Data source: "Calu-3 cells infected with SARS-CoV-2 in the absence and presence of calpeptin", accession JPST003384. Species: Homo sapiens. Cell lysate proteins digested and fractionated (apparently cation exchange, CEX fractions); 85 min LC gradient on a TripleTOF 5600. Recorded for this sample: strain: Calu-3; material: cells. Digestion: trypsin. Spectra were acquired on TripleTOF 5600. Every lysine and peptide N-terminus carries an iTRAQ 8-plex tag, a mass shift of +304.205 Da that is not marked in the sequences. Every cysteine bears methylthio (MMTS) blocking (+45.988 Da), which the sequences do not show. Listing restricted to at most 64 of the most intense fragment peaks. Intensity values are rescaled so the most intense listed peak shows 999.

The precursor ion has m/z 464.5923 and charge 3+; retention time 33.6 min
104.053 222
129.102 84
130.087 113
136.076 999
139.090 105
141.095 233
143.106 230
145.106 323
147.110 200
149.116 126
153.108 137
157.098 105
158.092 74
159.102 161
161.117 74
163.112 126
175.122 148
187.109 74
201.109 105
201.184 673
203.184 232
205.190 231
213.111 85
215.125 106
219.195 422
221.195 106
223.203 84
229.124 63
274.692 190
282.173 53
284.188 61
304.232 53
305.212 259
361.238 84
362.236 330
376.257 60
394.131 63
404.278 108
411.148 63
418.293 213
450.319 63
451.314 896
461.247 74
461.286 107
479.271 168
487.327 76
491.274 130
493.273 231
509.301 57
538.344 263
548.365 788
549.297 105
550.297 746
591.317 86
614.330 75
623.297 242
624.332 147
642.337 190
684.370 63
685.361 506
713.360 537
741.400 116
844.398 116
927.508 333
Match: GMGYMPK
Estimated confidence: fairly confident, 95%
Elemental formula: C48[13C]14H102N14[15N]2O15S2
Error: -0.8 ppm
Intensity explained: 44%
Cleavages seen: 6 of 6
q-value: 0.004
Observed mass: 1390.755 Da
Assignments: 451.314 y1; 548.365 y2; 274.692 y2++; 362.236 b1; 493.273 b2; 550.297 b3; 713.360 b4; 844.398 b5; 685.361 a4; 104.053 imm(M); 136.076 imm(Y); 305.212 intact tag